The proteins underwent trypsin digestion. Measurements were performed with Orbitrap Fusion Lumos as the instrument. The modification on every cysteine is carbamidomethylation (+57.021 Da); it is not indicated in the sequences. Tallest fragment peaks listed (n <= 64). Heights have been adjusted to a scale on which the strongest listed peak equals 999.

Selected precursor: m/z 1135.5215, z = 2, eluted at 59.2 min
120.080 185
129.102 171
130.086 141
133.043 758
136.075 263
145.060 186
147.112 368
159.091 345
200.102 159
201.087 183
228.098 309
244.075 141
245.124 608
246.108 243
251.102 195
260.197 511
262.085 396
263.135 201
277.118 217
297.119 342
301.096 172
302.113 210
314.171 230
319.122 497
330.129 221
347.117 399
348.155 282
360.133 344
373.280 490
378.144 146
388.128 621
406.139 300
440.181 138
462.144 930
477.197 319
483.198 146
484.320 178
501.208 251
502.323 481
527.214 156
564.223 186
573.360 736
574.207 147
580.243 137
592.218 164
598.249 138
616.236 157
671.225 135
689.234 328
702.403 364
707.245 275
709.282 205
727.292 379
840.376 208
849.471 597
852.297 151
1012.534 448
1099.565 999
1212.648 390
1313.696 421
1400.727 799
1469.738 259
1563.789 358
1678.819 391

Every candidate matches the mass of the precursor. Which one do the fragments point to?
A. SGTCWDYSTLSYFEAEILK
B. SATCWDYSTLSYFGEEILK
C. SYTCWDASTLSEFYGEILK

A
Looking at matched b and y ions, we get 19 for A, 4 for B and 5 for C.

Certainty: 99%
Assigned peaks: 147.112 is y1, 260.197 is y2, 373.280 is y3, 502.323 is y4, 573.360 is y5, 702.403 is y6, 849.471 is y7, 1012.534 is y8, 1099.565 is y9, 1212.648 is y10, 1313.696 is y11, 1400.727 is y12, 1563.789 is y13, 1678.819 is y14, 145.060 is b2, 246.108 is b3, 406.139 is b4, 592.218 is b5, 707.245 is b6, 129.102 is y1-H2O, 130.086 is y1-NH3, 228.098 is b3-H2O, 388.128 is b4-H2O, 574.207 is b5-H2O, 689.234 is b6-H2O, 852.297 is b7-H2O, 378.144 is a4, 564.223 is a5, 201.087 is int. EA, 244.075 is int. TC-H2O, 251.102 is int. YS, 262.085 is int. TC, 277.118 is int. FE, 302.113 is int. WD, 314.171 is int. AEI, 319.122 is int. CW-CO, 330.129 is int. EAE, 347.117 is int. CW, 348.155 is int. FEA, 440.181 is int. YFE, 462.144 is int. CWD, 477.197 is int. FEAE, 527.214 is int. SYFE, 120.080 is imm. F, 133.043 is imm. C(cam), 136.075 is imm. Y, 159.091 is imm. W